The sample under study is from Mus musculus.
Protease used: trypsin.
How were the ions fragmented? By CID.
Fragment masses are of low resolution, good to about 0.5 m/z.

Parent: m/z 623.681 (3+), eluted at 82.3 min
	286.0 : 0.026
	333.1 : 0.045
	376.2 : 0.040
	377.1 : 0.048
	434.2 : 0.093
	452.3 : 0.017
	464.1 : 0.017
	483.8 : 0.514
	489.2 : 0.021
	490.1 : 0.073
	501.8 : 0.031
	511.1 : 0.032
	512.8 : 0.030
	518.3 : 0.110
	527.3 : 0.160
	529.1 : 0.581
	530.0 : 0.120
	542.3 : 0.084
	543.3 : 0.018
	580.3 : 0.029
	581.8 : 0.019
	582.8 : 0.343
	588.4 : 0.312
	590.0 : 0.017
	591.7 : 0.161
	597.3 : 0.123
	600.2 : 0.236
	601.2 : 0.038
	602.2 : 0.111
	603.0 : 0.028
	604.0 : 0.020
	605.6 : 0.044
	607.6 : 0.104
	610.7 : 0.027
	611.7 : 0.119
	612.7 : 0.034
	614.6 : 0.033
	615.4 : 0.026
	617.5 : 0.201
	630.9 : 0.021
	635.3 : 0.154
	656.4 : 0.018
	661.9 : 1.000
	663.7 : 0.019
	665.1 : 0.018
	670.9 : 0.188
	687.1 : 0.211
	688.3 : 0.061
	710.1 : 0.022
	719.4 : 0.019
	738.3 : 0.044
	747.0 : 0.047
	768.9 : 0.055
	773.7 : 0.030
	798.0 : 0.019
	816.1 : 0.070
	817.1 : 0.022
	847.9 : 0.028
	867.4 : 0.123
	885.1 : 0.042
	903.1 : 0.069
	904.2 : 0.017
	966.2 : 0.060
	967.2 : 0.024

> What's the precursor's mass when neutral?
With 1.00728 as the proton mass, (m/z − 1.00728) × 3 = 1868.021 Da.

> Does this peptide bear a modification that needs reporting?
Yes. To report: a TMT 6/10/11-plex tag on the N-terminus.

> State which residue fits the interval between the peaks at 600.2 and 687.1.
For a gap of 86.9, the match is serine (S), with residue mass 87.0.

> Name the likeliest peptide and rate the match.
- [+229.1629]-AQIPVEVSESAPVGTR - near certain

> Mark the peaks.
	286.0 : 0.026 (n/a)
	333.1 : 0.045 (y3)
	376.2 : 0.040 (n/a)
	377.1 : 0.048 (n/a)
	434.2 : 0.093 (b6^2+)
	452.3 : 0.017 (n/a)
	464.1 : 0.017 (n/a)
	483.8 : 0.514 (b7^2+)
	489.2 : 0.021 (n/a)
	490.1 : 0.073 (n/a)
	501.8 : 0.031 (y10^2+)
	511.1 : 0.032 (y5-H2O)
	512.8 : 0.030 (n/a)
	518.3 : 0.110 (b8-H2O^2+)
	527.3 : 0.160 (b8^2+)
	529.1 : 0.581 (y5)
	530.0 : 0.120 (y5 isotope)
	542.3 : 0.084 (b3)
	543.3 : 0.018 (b3 isotope)
	580.3 : 0.029 (n/a)
	581.8 : 0.019 (n/a)
	582.8 : 0.343 (b9-H2O^2+)
	588.4 : 0.312 (n/a)
	590.0 : 0.017 (n/a)
	591.7 : 0.161 (b9^2+)
	597.3 : 0.123 (n/a)
	600.2 : 0.236 (y6)
	601.2 : 0.038 (y6 isotope)
	602.2 : 0.111 (n/a)
	603.0 : 0.028 (n/a)
	604.0 : 0.020 (n/a)
	605.6 : 0.044 (n/a)
	607.6 : 0.104 (n/a)
	610.7 : 0.027 (n/a)
	611.7 : 0.119 (n/a)
	612.7 : 0.034 (n/a)
	614.6 : 0.033 (n/a)
	615.4 : 0.026 (n/a)
	617.5 : 0.201 (prec-H2O^3+)
	630.9 : 0.021 (n/a)
	635.3 : 0.154 (b10^2+)
	656.4 : 0.018 (n/a)
	661.9 : 1.000 (b11-H2O^2+)
	663.7 : 0.019 (n/a)
	665.1 : 0.018 (n/a)
	670.9 : 0.188 (b11^2+)
	687.1 : 0.211 (y7)
	688.3 : 0.061 (y7 isotope)
	710.1 : 0.022 (n/a)
	719.4 : 0.019 (n/a)
	738.3 : 0.044 (b5)
	747.0 : 0.047 (n/a)
	768.9 : 0.055 (b13^2+)
	773.7 : 0.030 (n/a)
	798.0 : 0.019 (n/a)
	816.1 : 0.070 (n/a)
	817.1 : 0.022 (n/a)
	847.9 : 0.028 (b15^2+)
	867.4 : 0.123 (b6)
	885.1 : 0.042 (n/a)
	903.1 : 0.069 (n/a)
	904.2 : 0.017 (n/a)
	966.2 : 0.060 (n/a)
	967.2 : 0.024 (n/a)

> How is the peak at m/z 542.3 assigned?
What appears at m/z 542.3 is b3, namely the first 3 residues (AQI), charge 1+.

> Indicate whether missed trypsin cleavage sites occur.
No, none.

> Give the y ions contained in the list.
y3, y5, y6, y7 and y10.